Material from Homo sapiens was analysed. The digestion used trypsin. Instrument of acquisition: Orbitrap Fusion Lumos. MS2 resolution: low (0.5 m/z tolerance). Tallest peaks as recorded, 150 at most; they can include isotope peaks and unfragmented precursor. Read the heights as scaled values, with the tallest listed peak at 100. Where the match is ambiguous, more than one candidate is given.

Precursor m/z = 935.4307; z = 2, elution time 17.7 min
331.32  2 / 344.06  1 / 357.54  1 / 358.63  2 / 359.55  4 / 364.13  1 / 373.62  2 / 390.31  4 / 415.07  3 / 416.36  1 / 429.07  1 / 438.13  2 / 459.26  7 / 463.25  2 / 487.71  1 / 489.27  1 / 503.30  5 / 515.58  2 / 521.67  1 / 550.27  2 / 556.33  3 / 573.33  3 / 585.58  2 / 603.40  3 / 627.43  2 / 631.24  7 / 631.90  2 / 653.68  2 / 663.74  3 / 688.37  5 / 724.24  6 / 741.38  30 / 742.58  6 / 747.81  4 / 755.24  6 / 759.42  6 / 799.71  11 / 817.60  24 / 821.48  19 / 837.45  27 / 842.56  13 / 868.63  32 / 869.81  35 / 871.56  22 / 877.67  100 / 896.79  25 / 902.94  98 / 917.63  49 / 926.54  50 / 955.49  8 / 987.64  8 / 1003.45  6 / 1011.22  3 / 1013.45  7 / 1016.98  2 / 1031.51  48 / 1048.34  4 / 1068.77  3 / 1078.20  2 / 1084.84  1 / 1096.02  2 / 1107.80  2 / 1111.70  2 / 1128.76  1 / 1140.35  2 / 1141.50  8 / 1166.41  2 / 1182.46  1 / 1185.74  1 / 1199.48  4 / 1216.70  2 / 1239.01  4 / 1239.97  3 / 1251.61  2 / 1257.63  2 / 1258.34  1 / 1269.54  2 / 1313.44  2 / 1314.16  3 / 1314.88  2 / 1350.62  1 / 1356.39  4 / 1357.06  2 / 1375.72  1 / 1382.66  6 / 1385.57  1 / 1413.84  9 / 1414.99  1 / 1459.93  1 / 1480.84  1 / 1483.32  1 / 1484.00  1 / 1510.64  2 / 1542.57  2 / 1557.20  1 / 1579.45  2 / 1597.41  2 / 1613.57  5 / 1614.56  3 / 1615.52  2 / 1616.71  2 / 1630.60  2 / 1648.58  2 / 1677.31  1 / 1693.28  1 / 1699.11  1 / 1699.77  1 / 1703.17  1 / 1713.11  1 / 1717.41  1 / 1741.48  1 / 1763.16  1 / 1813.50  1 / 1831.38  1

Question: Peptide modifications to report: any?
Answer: Yes, a TMT 6/10/11-plex tag on the N-terminus and phosphorylation on S12.

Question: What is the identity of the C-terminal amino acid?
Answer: The residue is arginine (R).

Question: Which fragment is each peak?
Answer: 390.31 y3 +QSR, 503.30 b3 +[TMT6plex]-EGS, 631.24 b4 +Q, 688.37 b5 +G, 817.60 b6 +E, 1031.51 b8 +LT, 459.26 y4-H3PO4, 573.33 y5-H3PO4, 724.24 y6-H2O, 741.38 y7-H3PO4, 821.48 y7-H2O, 842.56 y8-H3PO4, 955.49 y9-H3PO4, 1141.50 y11-H3PO4, 1413.84 y14-H3PO4, 1013.45 b8-H2O, 1382.66 b12-H3PO4, 1510.64 b13-H3PO4, 331.32 a1, 603.40 a4, 799.71 b6-H2O or b14-H3PO4(2+), 926.54 p-H2O(2+), 742.58 y7-H3PO4+i, 1414.99 y14-H3PO4+i

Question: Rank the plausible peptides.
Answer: [TMT6plex]-EGSQGELTPANS[Phospho]QSR (prob. 90%); or [TMT6plex]-EGSQGELTPANSQS[Phospho]R (prob. 10%)
Same sequence; the site is what is uncertain.

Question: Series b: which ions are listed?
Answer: b3, b4, b5, b6 and b8.

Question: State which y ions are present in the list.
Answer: y3.

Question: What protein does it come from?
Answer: COP9 signalosome complex subunit 1 (GPS1, Q13098), residues 472 to 486.

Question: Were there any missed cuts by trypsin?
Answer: No site was missed.